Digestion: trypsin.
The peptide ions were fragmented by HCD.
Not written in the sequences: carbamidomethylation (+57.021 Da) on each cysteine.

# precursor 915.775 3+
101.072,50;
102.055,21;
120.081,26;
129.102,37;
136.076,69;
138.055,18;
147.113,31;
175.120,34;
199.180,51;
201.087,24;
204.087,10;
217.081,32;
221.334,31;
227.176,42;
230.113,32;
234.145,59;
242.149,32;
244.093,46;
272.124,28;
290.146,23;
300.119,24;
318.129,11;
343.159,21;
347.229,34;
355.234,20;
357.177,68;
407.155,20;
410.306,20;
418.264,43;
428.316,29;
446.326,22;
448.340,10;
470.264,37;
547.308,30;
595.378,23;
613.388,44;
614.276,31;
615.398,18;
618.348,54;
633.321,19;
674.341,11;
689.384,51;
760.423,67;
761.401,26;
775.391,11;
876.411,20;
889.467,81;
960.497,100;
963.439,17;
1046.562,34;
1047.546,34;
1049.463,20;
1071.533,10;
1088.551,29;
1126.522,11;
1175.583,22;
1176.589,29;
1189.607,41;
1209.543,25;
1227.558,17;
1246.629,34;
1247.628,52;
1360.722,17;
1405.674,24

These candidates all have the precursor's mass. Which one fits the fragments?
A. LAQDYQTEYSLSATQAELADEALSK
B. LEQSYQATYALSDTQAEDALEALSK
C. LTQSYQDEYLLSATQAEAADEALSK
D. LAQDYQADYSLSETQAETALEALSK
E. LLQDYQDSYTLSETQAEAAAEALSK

Answer: E
How many b and y ions does each candidate match? 5 for A, 5 for B, 5 for C, 5 for D and 21 for E.

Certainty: high
Fragment annotation: 147.11 (y1), 234.15 (y2), 347.23 (y3), 418.26 (y4), 547.31 (y5), 618.35 (y6), 689.38 (y7), 760.42 (y8), 889.47 (y9), 960.50 (y10), 1088.55 (y11), 1189.61 (y12), 1405.67 (y14), 227.18 (b2), 355.23 (b3), 470.26 (b4), 633.32 (b5), 876.41 (b7), 963.44 (b8), 1126.52 (b9), 1227.56 (b10), 129.10 (y1-H2O), 1071.53 (y11-NH3), 1209.54 (b10-H2O), 199.18 (a2), 201.09 (int AE), 217.08 (int SE), 230.11 (int TQ), 242.15 (int LQ), 244.09 (int QD), 272.12 (int AEA), 300.12 (int SET-H2O), 318.13 (int SET), 343.16 (int AEAA), 357.18 (int LQD), 407.16 (int QDY), 101.07 (immonium Q), 102.06 (immonium E), 136.08 (immonium Y)